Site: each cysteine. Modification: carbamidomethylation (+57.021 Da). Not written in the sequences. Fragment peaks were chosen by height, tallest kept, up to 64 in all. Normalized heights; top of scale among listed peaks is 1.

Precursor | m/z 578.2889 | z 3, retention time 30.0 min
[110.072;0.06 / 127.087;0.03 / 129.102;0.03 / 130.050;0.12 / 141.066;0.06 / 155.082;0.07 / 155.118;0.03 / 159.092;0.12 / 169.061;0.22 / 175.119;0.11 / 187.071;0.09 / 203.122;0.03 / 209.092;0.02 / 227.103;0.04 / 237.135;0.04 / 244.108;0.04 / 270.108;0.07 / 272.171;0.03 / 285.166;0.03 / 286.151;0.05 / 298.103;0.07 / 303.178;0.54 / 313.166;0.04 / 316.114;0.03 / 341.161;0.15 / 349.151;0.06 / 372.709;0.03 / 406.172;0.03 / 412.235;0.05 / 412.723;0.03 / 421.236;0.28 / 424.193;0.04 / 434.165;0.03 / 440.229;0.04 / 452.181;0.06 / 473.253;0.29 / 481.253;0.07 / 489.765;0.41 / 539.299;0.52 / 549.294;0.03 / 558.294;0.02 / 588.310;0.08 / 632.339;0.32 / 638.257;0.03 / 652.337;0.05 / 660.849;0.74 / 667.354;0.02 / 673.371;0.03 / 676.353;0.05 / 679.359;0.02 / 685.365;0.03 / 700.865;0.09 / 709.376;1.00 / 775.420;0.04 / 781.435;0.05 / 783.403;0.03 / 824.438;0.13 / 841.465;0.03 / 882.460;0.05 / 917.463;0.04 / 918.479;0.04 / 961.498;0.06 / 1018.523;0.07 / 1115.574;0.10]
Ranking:
* EGEPGWVHPRGVEQR | secure
Modified residues: none | Formula: C75H113N25O23 | Monoisotopic mass: 1731.8441 Da | Explained intensity: 84% | Bonds covered: 11 of 14 | Observed mass: 1731.845 Da | Order not fixed by the main ion series: E1-G2, G11-E13
Peaks accounted for:
mz,ion
709.376,y12²⁺
660.849,y11²⁺
303.178,y2
539.299,y9²⁺
489.765,y8²⁺
632.339,y10²⁺
473.253,y12³⁺
421.236,y7²⁺
169.061,b2-H2O
341.161,int. PGW
824.438,y7-NH3
159.092,immonium W
175.119,y1
187.071,b2
700.865,y12-NH3²⁺
588.310,y5
298.103,b3-H2O
481.253,y8-NH3²⁺
155.082,int. PG
961.498,y8-NH3
110.072,immonium H
452.181,b5-H2O
412.235,y7-H2O²⁺
652.337,y11-NH3²⁺
286.151,y2-NH3
440.229,int. PGWV
244.108,int. GW
237.135,int. VH
227.103,int. EP
841.465,y7
127.087,int. PG-CO
285.166,y2-H2O
412.723,y7-NH3²⁺
316.114,b3
638.257,b6-H2O
372.709,y6²⁺
667.354,int. PRGVEQ
209.092,int. EP-H2O

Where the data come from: The material is from Homo sapiens. Digestion of the proteins employed trypsin. Dissociation method: HCD.